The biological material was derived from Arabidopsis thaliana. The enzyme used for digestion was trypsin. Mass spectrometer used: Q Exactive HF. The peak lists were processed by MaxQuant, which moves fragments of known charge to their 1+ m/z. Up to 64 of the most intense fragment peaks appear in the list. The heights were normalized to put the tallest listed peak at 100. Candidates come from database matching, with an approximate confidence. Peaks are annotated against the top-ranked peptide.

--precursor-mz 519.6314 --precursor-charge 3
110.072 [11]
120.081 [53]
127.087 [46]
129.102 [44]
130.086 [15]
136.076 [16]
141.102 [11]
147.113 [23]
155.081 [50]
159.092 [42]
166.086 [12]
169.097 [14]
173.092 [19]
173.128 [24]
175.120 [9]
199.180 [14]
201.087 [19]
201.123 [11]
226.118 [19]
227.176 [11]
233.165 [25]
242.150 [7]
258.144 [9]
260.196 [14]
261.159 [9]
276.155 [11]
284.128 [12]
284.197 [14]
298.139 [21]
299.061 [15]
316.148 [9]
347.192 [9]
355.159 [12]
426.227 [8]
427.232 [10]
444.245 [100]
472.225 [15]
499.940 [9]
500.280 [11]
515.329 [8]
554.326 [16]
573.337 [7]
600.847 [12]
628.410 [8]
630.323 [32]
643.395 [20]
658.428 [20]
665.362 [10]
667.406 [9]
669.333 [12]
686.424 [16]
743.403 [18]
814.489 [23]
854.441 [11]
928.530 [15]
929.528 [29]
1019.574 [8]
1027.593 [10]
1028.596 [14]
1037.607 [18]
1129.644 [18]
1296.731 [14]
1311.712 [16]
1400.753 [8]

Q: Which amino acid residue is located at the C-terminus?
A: Lysine (K).

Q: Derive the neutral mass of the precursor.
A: (m/z − 1.00728) × 3 = 1555.872 Da.

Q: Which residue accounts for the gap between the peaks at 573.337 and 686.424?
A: The peaks are 113.087 apart, matching leucine or isoleucine (L/I) with residue mass 113.084.

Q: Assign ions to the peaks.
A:
147.113,y1
276.155,y2
347.192,y3
444.245,y4
630.323,y5
743.403,y6
1296.731,y11
261.159,b2
573.337,b5
686.424,b6
129.102,y1-H2O
130.086,y1-NH3
258.144,y2-H2O
854.441,y7-NH3
427.232,y7-H2O^2+
233.165,a2
658.428,a6
298.139,internal-PAE
120.081,imm(F)
159.092,imm(W)

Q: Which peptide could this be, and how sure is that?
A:
* FLKPSIQLWPAEK	confident

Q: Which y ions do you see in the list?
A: y1, y2, y3, y4, y5, y6 and y11.